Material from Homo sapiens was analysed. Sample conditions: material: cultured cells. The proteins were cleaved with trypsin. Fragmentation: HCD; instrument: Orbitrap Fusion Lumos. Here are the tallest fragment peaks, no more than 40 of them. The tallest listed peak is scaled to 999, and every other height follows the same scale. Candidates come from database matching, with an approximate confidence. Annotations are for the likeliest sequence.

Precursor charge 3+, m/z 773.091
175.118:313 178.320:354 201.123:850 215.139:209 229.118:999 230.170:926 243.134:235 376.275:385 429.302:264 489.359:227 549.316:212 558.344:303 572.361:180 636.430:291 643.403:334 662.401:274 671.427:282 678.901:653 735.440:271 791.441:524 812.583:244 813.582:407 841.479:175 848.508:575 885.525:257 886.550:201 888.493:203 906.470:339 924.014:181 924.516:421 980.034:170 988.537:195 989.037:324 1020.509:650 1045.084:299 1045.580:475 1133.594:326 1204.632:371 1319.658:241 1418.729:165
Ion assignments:
175.118 y1 +R
549.316 y4 +NFL
662.401 y5 +I
791.441 y6 +E
906.470 y7 +D
1020.509 y8 +N
1133.594 y9 +L
1204.632 y10 +A
1319.658 y11 +D
1418.729 y12 +V
888.493 y13²⁺ +K(tmt)
924.014 y14²⁺ +A
988.537 y15²⁺ +E
1045.084 y16²⁺ +L
229.118 b2 +VE
201.123 a2
215.139 EL-CO internal
243.134 EL internal
429.302 AK(tmt) internal
558.344 EAK(tmt) internal
572.361 K(tmt)VD internal
671.427 LEAK(tmt) internal
230.170 whole tag
989.037 y15²⁺ iso1
1045.580 y16²⁺ iso1
Interpretation: VELEAK(tmt)VDALNDEINFLR
Estimated confidence: 0.99
Modifications: a TMT 6/10/11-plex tag on K6; Share of listed intensity explained: 65%; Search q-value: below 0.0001; Taxon: Homo sapiens; Observed mass: 2316.251 Da; Order not fixed by the main ion series: V1-E2, N15-L17